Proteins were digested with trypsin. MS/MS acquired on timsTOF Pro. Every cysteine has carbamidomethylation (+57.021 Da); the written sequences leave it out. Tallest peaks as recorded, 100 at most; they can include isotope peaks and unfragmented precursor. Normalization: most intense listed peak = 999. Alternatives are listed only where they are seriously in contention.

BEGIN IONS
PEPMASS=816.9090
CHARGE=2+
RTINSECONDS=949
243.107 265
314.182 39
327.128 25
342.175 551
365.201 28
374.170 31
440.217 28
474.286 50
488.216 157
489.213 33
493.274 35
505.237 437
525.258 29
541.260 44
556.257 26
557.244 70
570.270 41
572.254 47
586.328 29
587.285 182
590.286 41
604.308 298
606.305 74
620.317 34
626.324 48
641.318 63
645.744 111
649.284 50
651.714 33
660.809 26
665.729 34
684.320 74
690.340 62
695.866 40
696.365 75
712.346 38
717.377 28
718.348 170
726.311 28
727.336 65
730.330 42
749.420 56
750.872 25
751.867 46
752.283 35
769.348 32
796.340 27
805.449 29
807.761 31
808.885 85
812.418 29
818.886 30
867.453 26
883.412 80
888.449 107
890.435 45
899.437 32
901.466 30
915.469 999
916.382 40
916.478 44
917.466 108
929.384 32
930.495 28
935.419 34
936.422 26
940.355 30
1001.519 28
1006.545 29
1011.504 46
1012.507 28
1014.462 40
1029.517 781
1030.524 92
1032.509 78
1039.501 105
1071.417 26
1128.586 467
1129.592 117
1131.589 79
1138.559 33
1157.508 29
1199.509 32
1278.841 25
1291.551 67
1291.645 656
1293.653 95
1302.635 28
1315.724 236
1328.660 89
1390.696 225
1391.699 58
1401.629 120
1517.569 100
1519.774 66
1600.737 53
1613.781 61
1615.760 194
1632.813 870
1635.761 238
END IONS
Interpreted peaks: y4 at 474.286; y6 +NE at 717.377; y8 +PT at 915.469; y9 +N at 1029.517; y10 +V at 1128.586; y11 +Y at 1291.645; y12 +V at 1390.696; y12 2+ at 695.866; b2 +NQ at 243.107; b3 +V at 342.175; b4 +Y at 505.237; b5 +V at 604.308; b6 +N at 718.348; y9-H2O at 1011.504; y13-H2O 2+ at 750.872; b4-NH3 at 488.216; b5-NH3 at 587.285; b8-NH3 at 899.437; a3 at 314.182; p at 1632.813; int. PTNEV at 541.260; y8 isotope at 916.478; y9-H2O isotope at 1012.507; y9 isotope at 1030.524; y10 isotope at 1129.592; y12 isotope at 1391.699
Possible identities:
1) NQVYVNPTNEVIDK: 99%
Modified residues: none
Theoretical neutral mass: 1631.8155 Da
Error: -7.4 ppm
Matched intensity: 62%
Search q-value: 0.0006
Observed mass: 1631.803 Da
Cleavage: one end was not made by the enzyme
Order taken from the database: N1-Q2, P7-T8, N9-E10, V11-K14